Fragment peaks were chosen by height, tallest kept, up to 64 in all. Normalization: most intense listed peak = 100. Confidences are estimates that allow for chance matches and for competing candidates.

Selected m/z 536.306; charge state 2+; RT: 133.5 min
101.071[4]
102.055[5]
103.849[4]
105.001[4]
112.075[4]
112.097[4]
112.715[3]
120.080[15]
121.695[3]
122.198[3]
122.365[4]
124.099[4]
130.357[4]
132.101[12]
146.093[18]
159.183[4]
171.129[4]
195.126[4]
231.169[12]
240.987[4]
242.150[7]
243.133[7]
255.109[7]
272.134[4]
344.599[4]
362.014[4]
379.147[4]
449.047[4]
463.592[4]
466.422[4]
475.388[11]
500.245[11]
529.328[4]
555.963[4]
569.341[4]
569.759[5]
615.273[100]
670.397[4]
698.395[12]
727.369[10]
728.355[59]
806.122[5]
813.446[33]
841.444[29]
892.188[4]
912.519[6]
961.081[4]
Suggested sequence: DRLDDIIVL
Confidence: 0.99
Modifications: none; Elemental formula: C47H82N12O16; Calculated monoisotopic mass: 1070.5972 Da; Cleavages seen: 6 of 8; Protein match: LysM and putative peptidoglycan-binding domain-containing protein 3 (LYSMD3, Q7Z3D4); Residues the ladder does not order: D1-R2, L3-D4
Ions assigned: y1 = 132.101, y2 = 231.169, b2 = 272.134, b4 = 500.245, b5 = 615.273, b6 = 728.355, b7 = 841.444, b2-NH3 = 255.109, a7 = 813.446

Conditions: Source organism: Homo sapiens. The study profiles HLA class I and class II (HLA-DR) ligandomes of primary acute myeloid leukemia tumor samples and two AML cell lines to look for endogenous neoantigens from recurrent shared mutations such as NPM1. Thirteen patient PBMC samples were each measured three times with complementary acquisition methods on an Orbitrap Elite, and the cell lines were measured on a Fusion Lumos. Conditions of this sample: material: peripheral blood mononuclear cells; clinical group: acute myeloid leukemia; extract: HLA-bound peptides (immunoprecipitation). Measurement was carried out with no protease digestion. Fragmentation was done with HCD.